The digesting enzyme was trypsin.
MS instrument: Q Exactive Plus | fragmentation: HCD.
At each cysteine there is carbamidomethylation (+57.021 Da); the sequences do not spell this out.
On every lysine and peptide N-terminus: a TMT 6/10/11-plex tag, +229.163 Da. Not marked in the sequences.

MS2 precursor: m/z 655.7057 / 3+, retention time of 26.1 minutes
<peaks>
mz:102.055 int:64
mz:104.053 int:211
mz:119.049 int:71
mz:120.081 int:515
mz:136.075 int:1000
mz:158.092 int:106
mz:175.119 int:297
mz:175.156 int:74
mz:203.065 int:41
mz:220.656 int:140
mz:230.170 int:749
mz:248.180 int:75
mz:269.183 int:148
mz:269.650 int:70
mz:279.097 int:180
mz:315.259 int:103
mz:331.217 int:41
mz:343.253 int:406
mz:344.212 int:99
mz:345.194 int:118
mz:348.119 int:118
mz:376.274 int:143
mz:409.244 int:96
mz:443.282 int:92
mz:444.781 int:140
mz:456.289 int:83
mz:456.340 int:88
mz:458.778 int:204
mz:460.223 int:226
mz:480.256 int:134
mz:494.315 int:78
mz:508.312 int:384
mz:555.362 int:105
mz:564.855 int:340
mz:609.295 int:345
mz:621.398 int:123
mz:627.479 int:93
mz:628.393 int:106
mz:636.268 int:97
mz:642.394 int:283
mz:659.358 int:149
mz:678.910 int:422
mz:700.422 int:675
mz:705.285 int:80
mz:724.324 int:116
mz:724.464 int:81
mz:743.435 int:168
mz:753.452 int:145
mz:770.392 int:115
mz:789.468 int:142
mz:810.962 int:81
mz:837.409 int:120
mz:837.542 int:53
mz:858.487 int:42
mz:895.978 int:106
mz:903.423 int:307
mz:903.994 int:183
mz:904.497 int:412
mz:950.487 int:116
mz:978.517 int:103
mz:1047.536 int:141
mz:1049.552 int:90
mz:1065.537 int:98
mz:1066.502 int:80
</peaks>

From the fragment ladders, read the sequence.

Neutral precursor mass: 1964.095 Da, from m/z 655.7057 at charge 3+.

In the y series, reading runs from the C-terminus and begins at water plus a proton (19.018):
y1 175.119: +156.101 = R
y(n) 480.256: +305.137 = an unread stretch
y(n) 609.295: +129.039 = E
y(n) 724.324: +115.029 = D
y(n) 837.409: +113.085 = L/I
y(n) 950.487: +113.078 = L/I
y(n) 1049.552: +99.065 = V
From the last y ion up to MH+: 915.55 = an unread stretch

With a proton (1.007) as the starting point, the b ladder from the N-terminus reads:
b1 345.194: +344.187 = D with the terminal +229.16
b2 460.223: +115.029 = D

From b 460.223, y 1049.552 and the neutral mass: 456.33 = a gap that fits K(+229.16) + V (order open)

Reading, N- to C-terminus: DD[456.33 Da]VLLDE[305.137 Da]R (unresolved stretches are given as masses). I and L are not distinguished.

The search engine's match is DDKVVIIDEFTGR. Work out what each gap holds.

456.33 = K(+229.16)V (calculated 456.326)
305.137 = FTG (calculated 305.138)
The whole peptide comes to 1964.098 Da, against 1964.095 measured.

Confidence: very strong, 99%
Peak identities: imm E (102.055) | imm F (120.081) | y1-NH3+ (158.092) | y1+ (175.119) | whole tag (230.170) | b1+ (345.194) | b3++ (409.244) | b4++ (458.778) | b2+ (460.223) | y4+ (480.256) | b5++ (508.312) | b6++ (564.855) | y5+ (609.295) | b7++ (621.398) | b8++ (678.910) | y6+ (724.324) | b9++ (743.435) | y11++ (753.452) | y12++ (810.962) | y7+ (837.409) | b11-H2O++ (858.487) | y8+ (950.487) | y9+ (1049.552)